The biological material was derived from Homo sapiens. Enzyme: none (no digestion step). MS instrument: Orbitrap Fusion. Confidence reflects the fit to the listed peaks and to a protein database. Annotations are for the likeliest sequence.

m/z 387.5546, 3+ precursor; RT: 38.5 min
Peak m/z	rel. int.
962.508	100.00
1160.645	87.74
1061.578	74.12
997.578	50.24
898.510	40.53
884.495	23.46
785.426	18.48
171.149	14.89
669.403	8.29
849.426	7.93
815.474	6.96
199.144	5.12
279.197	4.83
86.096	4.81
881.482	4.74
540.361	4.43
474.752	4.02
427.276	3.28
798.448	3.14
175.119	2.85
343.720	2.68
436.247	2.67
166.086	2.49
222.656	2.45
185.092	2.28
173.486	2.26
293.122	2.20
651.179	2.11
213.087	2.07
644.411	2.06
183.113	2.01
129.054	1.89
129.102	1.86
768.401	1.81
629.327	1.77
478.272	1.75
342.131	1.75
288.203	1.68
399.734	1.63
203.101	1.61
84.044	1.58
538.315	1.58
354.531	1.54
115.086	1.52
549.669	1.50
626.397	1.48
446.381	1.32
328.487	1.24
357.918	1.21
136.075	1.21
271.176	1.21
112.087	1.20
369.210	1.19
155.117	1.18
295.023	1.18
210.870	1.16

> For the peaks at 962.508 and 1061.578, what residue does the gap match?
With a residue mass of 99.068, valine (V) matches the gap of 99.070.

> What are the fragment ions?
  84.044 imm(E-H2O)
  86.096 imm(L/I)
  112.087 imm(R-NH3)
  171.149 a2
  199.144 b2
  222.656 y3^2+
  271.176 y2-NH3
  279.197 y4^2+
  288.203 y2
  343.720 y5^2+
  354.531 y8^3+
  427.276 y3-NH3
  540.361 y4-NH3
  669.403 y5-NH3
  798.448 y6-NH3
  815.474 y6
  898.510 y7-CH4SO
  962.508 y7
  997.578 y8-CH4SO
  1061.578 y8
  1160.645 prec

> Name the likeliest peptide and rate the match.
VVM(+15.99)EEIRRL
Confidence in the match: 0.99
Next best: n/a